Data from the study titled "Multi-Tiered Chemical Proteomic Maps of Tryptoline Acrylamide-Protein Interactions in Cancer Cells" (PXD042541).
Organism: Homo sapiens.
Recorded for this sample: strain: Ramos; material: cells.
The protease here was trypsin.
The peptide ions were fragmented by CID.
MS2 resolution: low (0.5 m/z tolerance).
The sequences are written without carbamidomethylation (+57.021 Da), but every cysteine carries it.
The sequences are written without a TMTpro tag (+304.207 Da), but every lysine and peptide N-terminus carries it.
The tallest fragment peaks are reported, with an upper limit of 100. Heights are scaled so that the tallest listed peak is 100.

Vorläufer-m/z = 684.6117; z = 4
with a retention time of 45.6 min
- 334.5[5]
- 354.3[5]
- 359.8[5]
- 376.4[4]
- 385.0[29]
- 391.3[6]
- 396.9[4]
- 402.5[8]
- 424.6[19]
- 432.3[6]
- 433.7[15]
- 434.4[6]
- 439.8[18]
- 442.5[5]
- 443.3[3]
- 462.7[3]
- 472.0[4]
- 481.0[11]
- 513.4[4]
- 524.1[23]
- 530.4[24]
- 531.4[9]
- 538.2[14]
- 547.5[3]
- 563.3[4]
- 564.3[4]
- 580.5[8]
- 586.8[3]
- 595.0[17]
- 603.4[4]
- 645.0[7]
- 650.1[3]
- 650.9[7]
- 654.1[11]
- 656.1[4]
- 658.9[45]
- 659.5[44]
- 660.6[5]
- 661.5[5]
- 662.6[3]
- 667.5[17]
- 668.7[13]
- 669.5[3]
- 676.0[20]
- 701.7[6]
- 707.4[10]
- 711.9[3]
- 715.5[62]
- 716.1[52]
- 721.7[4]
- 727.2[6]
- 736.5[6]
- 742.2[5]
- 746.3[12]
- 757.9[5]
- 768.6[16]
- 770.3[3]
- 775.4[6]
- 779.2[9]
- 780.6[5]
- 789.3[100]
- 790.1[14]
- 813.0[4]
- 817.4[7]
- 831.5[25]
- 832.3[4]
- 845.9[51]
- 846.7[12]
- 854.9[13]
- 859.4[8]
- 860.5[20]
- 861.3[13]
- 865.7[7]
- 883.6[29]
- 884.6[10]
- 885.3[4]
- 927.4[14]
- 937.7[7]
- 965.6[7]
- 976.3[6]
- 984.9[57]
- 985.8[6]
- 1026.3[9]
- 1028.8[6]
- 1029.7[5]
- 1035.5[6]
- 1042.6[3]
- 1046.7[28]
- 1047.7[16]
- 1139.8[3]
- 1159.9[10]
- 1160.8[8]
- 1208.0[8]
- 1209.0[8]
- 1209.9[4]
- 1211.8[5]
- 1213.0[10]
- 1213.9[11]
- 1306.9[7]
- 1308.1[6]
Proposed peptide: RQEELNNQLFLYDTHQNLR
Match probability: 0.99
Elemental formula: C113[13C]7H188N34[15N]2O37
Theoretical neutral mass: 2734.4112 Da
Precursor error: +2.4 ppm
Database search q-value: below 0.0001
Taxon: Homo sapiens
Neutral mass: 2734.418 Da
Order not fixed by the main ion series: R1-E3, N17-L18
Ion assignments:
402.5 y(3)
530.4 y(4)
667.5 y(5)
768.6 y(6)
385.0 y(6)^2
883.6 y(7)
524.1 y(8)^2
580.5 y(9)^2
1306.9 y(10)
654.1 y(10)^2
831.5 y(13)^2
359.8 b(3)^2
424.6 b(4)^2
481.0 b(5)^2
538.2 b(6)^2
595.0 b(7)^2
658.9 b(8)^2
715.5 b(9)^2
789.3 b(10)^2
845.9 b(11)^2
927.4 b(12)^2
984.9 b(13)^2
779.2 b(16)^3
854.9 b(18)^3
513.4 y(4)-NH3
1026.3 b(14)-H2O^2
1046.7 y(8) or a(6)
531.4 y(4) isotope
884.6 y(7) isotope
1308.1 y(10) isotope